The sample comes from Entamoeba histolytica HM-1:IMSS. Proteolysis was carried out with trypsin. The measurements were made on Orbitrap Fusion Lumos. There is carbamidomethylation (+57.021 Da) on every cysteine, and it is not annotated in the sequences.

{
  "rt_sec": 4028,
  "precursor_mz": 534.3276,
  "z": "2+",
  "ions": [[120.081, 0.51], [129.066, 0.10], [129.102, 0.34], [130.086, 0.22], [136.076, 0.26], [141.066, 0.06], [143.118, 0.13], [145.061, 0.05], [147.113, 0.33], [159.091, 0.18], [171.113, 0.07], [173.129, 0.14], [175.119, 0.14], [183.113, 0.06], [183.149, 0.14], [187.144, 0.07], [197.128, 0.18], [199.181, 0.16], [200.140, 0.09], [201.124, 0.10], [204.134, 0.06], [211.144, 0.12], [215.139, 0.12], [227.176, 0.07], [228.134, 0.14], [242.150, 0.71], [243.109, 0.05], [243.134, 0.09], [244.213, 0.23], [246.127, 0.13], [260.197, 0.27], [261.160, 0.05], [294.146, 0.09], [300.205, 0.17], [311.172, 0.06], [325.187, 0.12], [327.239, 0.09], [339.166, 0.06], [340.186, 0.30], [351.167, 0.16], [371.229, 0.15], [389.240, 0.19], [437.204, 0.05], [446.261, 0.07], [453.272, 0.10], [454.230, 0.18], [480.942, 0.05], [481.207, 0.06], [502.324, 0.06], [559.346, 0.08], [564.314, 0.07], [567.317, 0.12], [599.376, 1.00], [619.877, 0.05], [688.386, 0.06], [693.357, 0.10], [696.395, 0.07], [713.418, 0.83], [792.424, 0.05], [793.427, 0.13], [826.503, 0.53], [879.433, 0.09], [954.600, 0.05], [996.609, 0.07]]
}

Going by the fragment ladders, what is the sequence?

A precursor at m/z 534.3276 with charge 2+ means a neutral mass of 1066.641 Da.

The y ladder begins at 19.018 (water plus a proton) and is read from the C-terminus:
y1 147.113: +128.095 = K
y2 260.197: +113.084 = L/I
y3 389.240: +129.043 = E
y4 502.324: +113.084 = L/I
y5 599.376: +97.052 = P
y6 713.418: +114.042 = N
y7 826.503: +113.085 = L/I
y9 996.609: +170.106 = a gap that could be A + V, or G + L/I
Between the last y ion and the whole peptide (MH+): 71.04 = A

b series, N-terminal residue first, counted from a proton (1.007):
b? 129.066: +128.059 = a gap that could be Q, or A + G
b? 242.150: +113.084 = L/I

From b 129.066, y 996.609 and the neutral mass: 57.02 = G

Result: AGLLNPIELK, 1066.639 Da (calculated). Note that the steps do not separate L from I.

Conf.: 0.99
Ion assignments: 147.11: y1+; 260.20: y2+; 389.24: y3+; 502.32: y4+; 599.38: y5+; 713.42: y6+; 826.50: y7+; 996.61: y9+; 129.07: b2+; 242.15: b3+; 129.10: y1-H2O+; 130.09: y1-NH3+; 371.23: y3-H2O+; 696.40: y6-NH3+; 143.12: int. GL-CO; 171.11: int. GL; 183.15: int. PI-CO; 199.18: int. LL-CO; 200.14: int. LN-CO; 211.14: int. PI; 215.14: int. IE-CO; 227.18: int. LL; 228.13: int. LN; 243.13: int. IE; 325.19: int. LNP; 340.19: int. PIE; 453.27: int. PIEL; 454.23: int. NPIE